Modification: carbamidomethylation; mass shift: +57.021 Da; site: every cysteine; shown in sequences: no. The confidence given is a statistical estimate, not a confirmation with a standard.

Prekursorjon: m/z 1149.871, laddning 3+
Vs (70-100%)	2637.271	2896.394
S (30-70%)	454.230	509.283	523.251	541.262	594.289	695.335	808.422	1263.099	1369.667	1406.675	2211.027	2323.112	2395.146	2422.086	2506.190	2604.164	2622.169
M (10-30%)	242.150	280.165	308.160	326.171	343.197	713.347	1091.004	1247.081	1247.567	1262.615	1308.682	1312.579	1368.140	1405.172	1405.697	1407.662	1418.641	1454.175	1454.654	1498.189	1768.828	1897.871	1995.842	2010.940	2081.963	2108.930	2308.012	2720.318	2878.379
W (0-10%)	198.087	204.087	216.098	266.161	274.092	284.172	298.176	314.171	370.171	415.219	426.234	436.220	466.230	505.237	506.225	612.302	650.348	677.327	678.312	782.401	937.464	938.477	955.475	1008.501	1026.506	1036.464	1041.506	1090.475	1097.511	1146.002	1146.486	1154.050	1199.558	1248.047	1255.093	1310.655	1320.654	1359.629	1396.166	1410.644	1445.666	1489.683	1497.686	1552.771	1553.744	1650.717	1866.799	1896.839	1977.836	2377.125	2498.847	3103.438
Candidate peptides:
  (pyro)-QTLQSATIEAIEAIETDEDGEAIRGFS(ph)PQHK | confident, 99%
Modified residues: cyclisation to pyroglutamate on the N-terminus and phosphorylation on S27 | Calculated monoisotopic mass: 3446.5879 Da | Matched intensity: 66% | Precursor neutral mass: 3446.591 Da | Residues whose order the peaks leave open: Q1-L3, I11-E12, T16-D17, E18-I23, R24-S27, P28-Q29, H30-K31
Fragment assignments:
int. QS-H2O	198.087
int. QS	216.098
int. LQ	242.150
y2-H2O	266.161
y2	284.172
a3	298.176
b3-H2O	308.160
int. IEA	314.171
b3	326.171
int. TLQ	343.197
int. ATIE	415.219
a4	426.234
b4-H2O	436.220
b4	454.230
y4	509.283
b5-H2O	523.251
b5	541.262
b6-H2O	594.289
b6	612.302
b7-H2O	695.335
b7	713.347
y7-H3PO4	782.401
b8-H2O	808.422
b9-H2O	937.464
b9	955.475
b10-H2O	1008.501
b10	1026.506
y8	1036.464
y19-H3PO4^2+	1041.506
y19^2+	1090.475
y20-H2O^2+	1146.002
y20-NH3^2+	1146.486
y22^2+	1247.081
y12-H3PO4	1308.682
y24-NH3^2+	1359.629
y24^2+	1368.140
y25-H3PO4^2+	1369.667
y26-H3PO4^2+	1405.172
y25^2+	1418.641
y26-NH3^2+	1445.666
y26^2+	1454.175
y27^2+	1497.686
y27^2+ iso1	1498.189
y14	1650.717
y16-H3PO4	1768.828
y16	1866.799
y17-H3PO4	1897.871
y17-H2O	1977.836
y17	1995.842
y18-H3PO4	2010.940
y18	2108.930
y20-H3PO4	2211.027
y21	2422.086
y23-H2O	2604.164
y23	2622.169
y24-H3PO4	2637.271
y27-H3PO4	2896.394

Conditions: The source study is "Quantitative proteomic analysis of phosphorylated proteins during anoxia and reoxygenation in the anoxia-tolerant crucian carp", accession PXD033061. Material from Carassius carassius was analysed. Sample details: material: brain; extract: phosphopeptides (TiO2 enrichment). Protease: trypsin. Analysis was carried out on Q Exactive.